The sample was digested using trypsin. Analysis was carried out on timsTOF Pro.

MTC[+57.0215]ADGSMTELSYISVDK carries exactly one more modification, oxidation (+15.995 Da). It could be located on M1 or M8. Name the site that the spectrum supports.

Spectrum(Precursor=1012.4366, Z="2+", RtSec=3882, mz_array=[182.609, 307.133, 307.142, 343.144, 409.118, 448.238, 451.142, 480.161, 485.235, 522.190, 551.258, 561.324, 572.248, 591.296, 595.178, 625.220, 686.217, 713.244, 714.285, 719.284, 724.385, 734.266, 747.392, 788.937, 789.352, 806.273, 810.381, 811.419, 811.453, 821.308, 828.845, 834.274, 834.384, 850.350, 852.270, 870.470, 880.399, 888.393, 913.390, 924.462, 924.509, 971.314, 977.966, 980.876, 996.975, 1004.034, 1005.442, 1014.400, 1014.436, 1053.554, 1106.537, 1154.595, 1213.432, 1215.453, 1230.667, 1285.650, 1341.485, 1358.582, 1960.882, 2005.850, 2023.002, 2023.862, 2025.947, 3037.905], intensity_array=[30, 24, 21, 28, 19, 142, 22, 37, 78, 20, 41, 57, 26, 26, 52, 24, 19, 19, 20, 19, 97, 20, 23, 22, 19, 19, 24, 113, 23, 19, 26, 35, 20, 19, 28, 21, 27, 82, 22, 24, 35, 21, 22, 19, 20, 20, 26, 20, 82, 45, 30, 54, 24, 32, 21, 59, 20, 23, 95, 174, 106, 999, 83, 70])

The assignment to M1 agrees with b5 at 595.178, y16 2+ at 888.393 and y11 at 1285.650, while the assignment to M8 does not. Modified at M1: M[+15.9949]TC[+57.0215]ADGSMTELSYISVDK.

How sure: very high, 99%
Identified fragments: b3 = 409.118, y4 = 448.238, b4 = 480.161, y5 = 561.324, b5 = 595.178, y6 = 724.385, y7 = 811.419, b8-H2O = 852.270, y16 2+ = 888.393, y8 = 924.509, b9 = 971.314, y9 = 1053.554, y10 = 1154.595, b11 = 1213.432, y11 = 1285.650, prec = 2023.862